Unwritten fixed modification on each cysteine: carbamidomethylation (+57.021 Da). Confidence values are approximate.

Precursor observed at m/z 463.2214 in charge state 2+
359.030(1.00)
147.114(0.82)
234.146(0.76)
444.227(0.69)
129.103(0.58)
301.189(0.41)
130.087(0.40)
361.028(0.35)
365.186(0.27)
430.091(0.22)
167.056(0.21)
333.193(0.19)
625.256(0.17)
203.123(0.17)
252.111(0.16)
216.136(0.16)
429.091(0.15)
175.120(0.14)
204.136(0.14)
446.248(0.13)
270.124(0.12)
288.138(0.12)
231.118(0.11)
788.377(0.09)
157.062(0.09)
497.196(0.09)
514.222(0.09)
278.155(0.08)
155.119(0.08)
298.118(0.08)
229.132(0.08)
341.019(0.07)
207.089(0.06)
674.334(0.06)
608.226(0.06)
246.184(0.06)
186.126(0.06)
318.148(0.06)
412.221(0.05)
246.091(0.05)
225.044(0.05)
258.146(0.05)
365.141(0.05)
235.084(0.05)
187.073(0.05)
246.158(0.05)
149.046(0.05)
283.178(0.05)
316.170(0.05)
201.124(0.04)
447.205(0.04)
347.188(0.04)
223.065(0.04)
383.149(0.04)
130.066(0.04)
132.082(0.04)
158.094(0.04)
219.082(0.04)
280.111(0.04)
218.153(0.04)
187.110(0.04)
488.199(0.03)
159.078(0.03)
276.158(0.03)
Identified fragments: 147.114: y1; 204.136: y2; 301.189: y3; 674.334: y6; 788.377: y7; 252.111: b2; 383.149: b3; 497.196: b4; 625.256: b5; 129.103: y1-H2O; 130.087: y1-NH3; 186.126: y2-H2O; 187.110: y2-NH3; 283.178: y3-H2O; 412.221: y4-NH3; 235.084: b2-NH3; 365.141: b3-H2O; 608.226: b5-NH3; 488.199: internal NMNQ
Top hit: HNMNQPGK
ID confidence: very strong
Mods: none | Calculated mass: 924.4236 Da | Mass error: +5.0 ppm | Explained intensity: 35% | Bond coverage: 7 of 7 | Measured neutral mass: 924.428 Da

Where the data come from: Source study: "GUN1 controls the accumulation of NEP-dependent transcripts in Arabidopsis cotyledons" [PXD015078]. Biological source: Arabidopsis thaliana. The sample: strain: Col-0; genotype: wild type; material: seedlings (cotyledons); treatment: lincomycin; time: 6 days after sowing; extract: soluble protein fraction. Protein digestion was performed with trypsin. Measurements were performed with Q Exactive as the instrument.